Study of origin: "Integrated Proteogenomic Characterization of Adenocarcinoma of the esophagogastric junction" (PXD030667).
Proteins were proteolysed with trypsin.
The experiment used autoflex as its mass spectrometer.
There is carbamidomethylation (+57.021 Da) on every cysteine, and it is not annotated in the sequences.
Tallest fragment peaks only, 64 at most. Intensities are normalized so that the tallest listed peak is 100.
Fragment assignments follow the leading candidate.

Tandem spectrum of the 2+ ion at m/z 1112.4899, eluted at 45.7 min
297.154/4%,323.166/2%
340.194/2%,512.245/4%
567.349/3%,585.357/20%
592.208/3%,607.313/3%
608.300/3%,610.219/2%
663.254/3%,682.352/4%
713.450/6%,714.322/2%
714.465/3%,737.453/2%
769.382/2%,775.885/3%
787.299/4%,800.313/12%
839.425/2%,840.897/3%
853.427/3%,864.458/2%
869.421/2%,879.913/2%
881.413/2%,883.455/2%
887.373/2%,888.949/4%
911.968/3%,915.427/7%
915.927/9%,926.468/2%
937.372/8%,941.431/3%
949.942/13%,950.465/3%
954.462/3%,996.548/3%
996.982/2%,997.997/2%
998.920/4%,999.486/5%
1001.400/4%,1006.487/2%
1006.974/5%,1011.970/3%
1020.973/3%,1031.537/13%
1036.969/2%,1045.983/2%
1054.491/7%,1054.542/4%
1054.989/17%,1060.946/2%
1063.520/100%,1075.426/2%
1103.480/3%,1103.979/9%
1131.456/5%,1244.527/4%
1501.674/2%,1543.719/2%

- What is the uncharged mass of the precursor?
  2222.965 Da, where the mass equals 2 times (m/z − 1.00728).

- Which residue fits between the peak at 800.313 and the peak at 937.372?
  The observed gap, 137.059, agrees with the residue mass of histidine (H), 137.059.

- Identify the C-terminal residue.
  The residue is aspartate (D).

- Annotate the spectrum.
  1063.520 is prec-H3PO4++, 949.942 is y20-H3PO4++, 800.313 is y8+, 915.927 is y19++ isotope, 1103.979 is prec-NH3++, 937.372 is y9+, 915.427 is y19++, 1131.456 is y11+, 1244.527 is y12+, 297.154 is b3-H3PO4+, 888.949 is b19-H3PO4++, 998.920 is y20++, 512.245 is b6-H3PO4+, 682.352 is b8-H3PO4+, 663.254 is y7+, 1103.480 is prec-H2O++, 853.427 is b18-H3PO4++, 592.208 is b6-H2O+, 879.913 is y18++, 1045.983 is b21++, 610.219 is b6+, 1006.487 is y21-H3PO4++, 714.322 is y14-NH3++, 1036.969 is b21-H2O++, 996.982 is b21-H3PO4++, 1543.719 is b15-H2O+, 769.382 is b9-H3PO4+, 1501.674 is y15+

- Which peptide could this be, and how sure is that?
  - NIS[+79.9663]AGSLGSLLGHHHGQGAESD, 0.98

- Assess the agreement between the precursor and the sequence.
  That is an error of -2.4 ppm, since the calculated m/z is 1112.4926.

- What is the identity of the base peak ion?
  The ion prec-H3PO4++ gives the peak at m/z 1063.520; it corresponds to the whole peptide after loss of phosphoric acid.